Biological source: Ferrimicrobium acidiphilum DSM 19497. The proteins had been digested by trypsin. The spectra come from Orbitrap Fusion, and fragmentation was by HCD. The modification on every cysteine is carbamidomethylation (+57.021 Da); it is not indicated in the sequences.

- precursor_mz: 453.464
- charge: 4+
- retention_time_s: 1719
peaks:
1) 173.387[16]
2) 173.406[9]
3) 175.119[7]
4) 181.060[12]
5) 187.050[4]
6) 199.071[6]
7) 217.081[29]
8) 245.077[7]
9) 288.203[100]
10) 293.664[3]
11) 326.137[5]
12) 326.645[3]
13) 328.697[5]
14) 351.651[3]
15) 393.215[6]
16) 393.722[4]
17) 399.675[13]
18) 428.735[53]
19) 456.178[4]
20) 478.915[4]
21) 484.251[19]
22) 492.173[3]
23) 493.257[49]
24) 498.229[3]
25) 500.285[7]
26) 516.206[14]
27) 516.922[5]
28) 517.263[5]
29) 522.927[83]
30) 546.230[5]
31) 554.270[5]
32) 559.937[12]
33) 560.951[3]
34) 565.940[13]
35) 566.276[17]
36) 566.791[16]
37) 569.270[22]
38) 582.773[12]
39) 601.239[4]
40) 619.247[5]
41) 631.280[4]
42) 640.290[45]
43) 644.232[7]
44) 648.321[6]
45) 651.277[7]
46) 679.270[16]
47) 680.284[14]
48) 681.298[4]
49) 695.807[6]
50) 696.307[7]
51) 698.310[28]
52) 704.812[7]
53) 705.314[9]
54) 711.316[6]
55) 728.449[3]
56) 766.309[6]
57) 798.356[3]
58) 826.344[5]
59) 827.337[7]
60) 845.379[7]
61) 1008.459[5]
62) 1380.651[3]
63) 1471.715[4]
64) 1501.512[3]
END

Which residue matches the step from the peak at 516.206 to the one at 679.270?
It works out to 163.064, which fits tyrosine (Y) (residue mass 163.063).

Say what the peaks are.
175.119 is y1, 288.203 is y2, 500.285 is y4, 328.697 is y5^2, 393.215 is y6^2, 428.735 is y7^2, 493.257 is y8^2, 566.791 is y9^2, 648.321 is y10^2, 522.927 is y12^3, 565.940 is y13^3, 245.077 is b2, 516.206 is b4, 679.270 is b5, 826.344 is b6, 704.812 is b11^2, 484.251 is y8-H2O^2, 695.807 is b11-H2O^2, 696.307 is b11-NH3^2, 217.081 is a2, 651.277 is a5, 498.229 is ERPD internal, 566.276 is y13^3 13C, 705.314 is b11^2 13C

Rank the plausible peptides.
  DEDRYFEAERPDLR	99%

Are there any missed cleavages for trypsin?
Yes: after R4 (1 in all).